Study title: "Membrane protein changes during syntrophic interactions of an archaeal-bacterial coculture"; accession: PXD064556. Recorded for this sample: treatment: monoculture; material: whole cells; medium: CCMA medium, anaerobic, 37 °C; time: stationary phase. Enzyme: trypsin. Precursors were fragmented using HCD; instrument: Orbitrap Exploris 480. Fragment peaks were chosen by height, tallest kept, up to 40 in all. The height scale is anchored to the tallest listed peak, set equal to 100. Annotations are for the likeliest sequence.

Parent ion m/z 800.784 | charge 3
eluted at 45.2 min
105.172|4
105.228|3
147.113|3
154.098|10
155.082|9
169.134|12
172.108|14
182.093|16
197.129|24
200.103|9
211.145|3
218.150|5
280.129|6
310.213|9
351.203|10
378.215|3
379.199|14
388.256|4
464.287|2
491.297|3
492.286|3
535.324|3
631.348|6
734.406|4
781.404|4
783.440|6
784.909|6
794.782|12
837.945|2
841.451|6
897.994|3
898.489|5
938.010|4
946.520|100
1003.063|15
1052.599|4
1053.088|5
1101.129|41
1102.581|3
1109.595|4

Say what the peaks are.
y1 +K	147.113
y2 +A	218.150
y4 +GL	388.256
y5 +F	535.324
y7 +TF	783.440
y14++	784.909
y15++ +I	841.451
y16++ +L	897.994
y17++ +P	946.520
y18++ +I	1003.063
y19++ +V	1052.599
y20++ +P	1101.129
b2 +QA	200.103
y17-NH3++	938.010
b2-H2O	182.093
b3-NH3	280.129
b4-H2O	378.215
b4-NH3	379.199
b5-H2O	491.297
b5-NH3	492.286
a2	172.108
parent-H2O+++	794.782
int(PV-CO)	169.134
int(PV)	197.129
int(IP)	211.145
int(PVI)	310.213
y16++ isotope	898.489

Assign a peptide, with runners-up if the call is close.
QAPVIPLITGQRVEDTFFGLAK
Match probability: 99%

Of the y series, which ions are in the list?
y1, y2, y4, y5, y7, y14, y15, y16, y17, y18, y19 and y20.

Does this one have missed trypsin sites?
Yes, 1; the enzyme did not cut after R12.

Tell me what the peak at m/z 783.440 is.
The signal at m/z 783.440 is annotated y7: the last 7 residues (TFFGLAK), charge 1+.

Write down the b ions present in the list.
b2.